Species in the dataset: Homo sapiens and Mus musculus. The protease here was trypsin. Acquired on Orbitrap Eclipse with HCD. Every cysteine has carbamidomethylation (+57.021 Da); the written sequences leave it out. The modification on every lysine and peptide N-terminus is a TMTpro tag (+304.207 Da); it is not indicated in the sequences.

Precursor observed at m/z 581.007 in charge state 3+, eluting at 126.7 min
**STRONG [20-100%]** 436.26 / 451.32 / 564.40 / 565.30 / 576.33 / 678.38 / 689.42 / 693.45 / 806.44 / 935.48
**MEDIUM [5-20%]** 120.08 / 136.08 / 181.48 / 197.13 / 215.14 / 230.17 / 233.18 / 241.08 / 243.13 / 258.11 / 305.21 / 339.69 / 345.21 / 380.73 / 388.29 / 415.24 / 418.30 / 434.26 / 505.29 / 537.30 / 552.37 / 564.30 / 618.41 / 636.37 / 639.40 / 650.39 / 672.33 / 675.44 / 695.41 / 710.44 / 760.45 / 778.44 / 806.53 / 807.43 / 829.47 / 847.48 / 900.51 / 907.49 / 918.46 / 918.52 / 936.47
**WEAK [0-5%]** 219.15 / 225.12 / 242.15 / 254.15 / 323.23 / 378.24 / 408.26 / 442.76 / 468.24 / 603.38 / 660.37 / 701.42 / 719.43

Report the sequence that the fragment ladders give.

Precursor (3+) at m/z 581.007: neutral mass 1739.999 Da.

From the C-terminus, the y series, with water plus one proton (19.018) as its origin:
y1 451.32: +432.30 = K(+304.21)
y2 564.40: +113.08 = L/I
y3 693.45: +129.05 = perhaps E
y4 806.53: +113.08 = L/I
Last y ion to MH+: 934.48 = residues left unassigned

b ions in order from the N-terminus, measured from a proton (1.007):
b1 436.26: +435.25 = M with the terminal +304.21
b2 565.30: +129.04 = E
b3 678.38: +113.08 = L/I
b4 806.44: +128.06 = Q
b5 935.48: +129.04 = E

These steps get as far as MELQEL[gap 129.05]LK, leaving the gaps open. L is written for L/I.

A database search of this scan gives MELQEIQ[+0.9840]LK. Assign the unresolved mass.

129.05: Q[+0.9840], 129.043 by calculation
Whole peptide: calculated 1739.999 Da, measured 1739.999.

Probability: 95%
Peaks accounted for: 565.30 = b2, 451.32 = y1, 678.38 = b3, 564.40 = y2, 935.48 = b5, 806.44 = b4, 693.45 = y3, 436.26 = b1, 305.21 = cleaved tag, 215.14 = internal EL-CO, 675.44 = y3-H2O, 650.39 = a3, 537.30 = a2, 243.13 = internal EL, 258.11 = internal QE, 907.49 = a5, 806.53 = y4, 778.44 = a4, 918.46 = b5-NH3, 242.15 = internal LQ, 408.26 = a1, 225.12 = internal EL-H2O, 660.37 = b3-H2O